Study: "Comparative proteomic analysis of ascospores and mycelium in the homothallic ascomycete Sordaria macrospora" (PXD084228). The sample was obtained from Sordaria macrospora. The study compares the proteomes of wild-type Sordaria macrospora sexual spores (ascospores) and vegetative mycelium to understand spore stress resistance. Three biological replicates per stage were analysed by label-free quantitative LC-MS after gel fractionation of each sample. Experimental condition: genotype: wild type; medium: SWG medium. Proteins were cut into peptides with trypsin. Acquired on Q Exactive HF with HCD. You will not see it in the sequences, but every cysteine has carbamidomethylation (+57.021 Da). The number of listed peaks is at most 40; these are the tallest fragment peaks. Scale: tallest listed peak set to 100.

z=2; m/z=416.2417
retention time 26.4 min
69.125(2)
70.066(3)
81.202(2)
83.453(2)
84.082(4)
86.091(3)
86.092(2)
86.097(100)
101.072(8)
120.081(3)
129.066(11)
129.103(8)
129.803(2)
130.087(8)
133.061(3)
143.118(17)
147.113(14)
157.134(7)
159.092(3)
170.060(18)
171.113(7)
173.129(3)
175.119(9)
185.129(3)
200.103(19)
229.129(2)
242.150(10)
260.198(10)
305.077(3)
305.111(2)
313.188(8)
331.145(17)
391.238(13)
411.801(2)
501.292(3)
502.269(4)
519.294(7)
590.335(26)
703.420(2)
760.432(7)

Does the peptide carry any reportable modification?
No reportable modification.

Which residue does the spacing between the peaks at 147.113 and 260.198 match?
The two peaks differ by 113.085; this matches leucine or isoleucine (L/I), residue mass 113.084.

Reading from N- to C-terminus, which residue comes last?
K (lysine).

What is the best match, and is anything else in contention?
AGLAQMLK (high, 99%)

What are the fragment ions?
y1 +K (147.113); y2 +L (260.198); y3 +M (391.238); y4 +Q (519.294); y5 +A (590.335); y6 +L (703.420); b2 +AG (129.066); b3 +L (242.150); b4 +A (313.188); y1-H2O (129.103); y1-NH3 (130.087); y4-NH3 (502.269); a2 (101.072); int. GL-CO (143.118); int. LA-CO (157.134); int. GL (171.113); int. LA (185.129); int. AQ (200.103); int. AQM (331.145); immonium K-NH3 (84.082); immonium L/I (86.097)